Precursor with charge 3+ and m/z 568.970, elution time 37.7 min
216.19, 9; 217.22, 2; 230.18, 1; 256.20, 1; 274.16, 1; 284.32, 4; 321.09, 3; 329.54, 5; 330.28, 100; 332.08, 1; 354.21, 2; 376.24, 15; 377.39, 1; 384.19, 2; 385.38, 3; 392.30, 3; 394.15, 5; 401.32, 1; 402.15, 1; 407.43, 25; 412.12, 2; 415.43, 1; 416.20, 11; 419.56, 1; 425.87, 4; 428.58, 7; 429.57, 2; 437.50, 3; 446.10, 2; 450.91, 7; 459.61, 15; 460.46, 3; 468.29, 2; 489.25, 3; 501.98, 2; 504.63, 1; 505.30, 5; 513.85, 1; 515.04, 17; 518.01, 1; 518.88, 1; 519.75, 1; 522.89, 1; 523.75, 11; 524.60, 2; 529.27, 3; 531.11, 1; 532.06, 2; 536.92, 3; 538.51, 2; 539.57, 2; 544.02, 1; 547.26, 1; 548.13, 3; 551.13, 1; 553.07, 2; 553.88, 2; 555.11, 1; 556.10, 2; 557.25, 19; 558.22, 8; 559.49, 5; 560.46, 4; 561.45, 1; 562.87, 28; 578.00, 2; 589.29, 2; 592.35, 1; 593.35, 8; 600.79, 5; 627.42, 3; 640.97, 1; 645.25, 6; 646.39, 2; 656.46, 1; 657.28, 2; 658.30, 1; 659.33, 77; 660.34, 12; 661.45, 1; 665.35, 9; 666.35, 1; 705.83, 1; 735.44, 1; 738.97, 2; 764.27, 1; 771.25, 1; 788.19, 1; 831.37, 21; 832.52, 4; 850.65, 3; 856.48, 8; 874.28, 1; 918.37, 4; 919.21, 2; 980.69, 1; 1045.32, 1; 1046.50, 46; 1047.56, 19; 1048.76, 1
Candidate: [TMT6plex]-NDVSWSQPGEK[TMT6plex]
Confidence: very high, 99%
Competing matches: none
Explained intensity: 63%; Bond coverage: 6 of 10; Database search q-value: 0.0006; Protein: Phosphatidylinositol-binding clathrin assembly protein (Picalm, Q7M6Y3); Species: Mus musculus
Ions assigned: y4++ = 330.28, y1 = 376.24, y1 13C = 377.39, y5++ = 394.15, b5-H2O++ = 407.43, b5++ = 416.20, b6++ = 459.61, y2 = 505.30, b7++ = 523.75, b9++ = 600.79, b4 = 645.25, b4 13C = 646.39, y4 = 659.33, y4 13C = 660.34, b10++ = 665.35, b5 = 831.37, b5 13C = 832.52, y6-H2O = 856.48, b6 = 918.37, b6 13C = 919.21, b7 = 1046.50, b7 13C = 1047.56

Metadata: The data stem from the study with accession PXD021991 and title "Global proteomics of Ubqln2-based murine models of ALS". Species listed for the study: Homo sapiens and Mus musculus. Recorded for this sample: material: hippocampus; tmt channels: Ubqln2 knockout and wild type littermates mixed; method: TMT10-plex SPS-MS3, Orbitrap Fusion; fraction: 2. Enzymatic digestion was performed using trypsin. Fragmented by CID. Expect fragment mass errors of up to 0.5 m/z.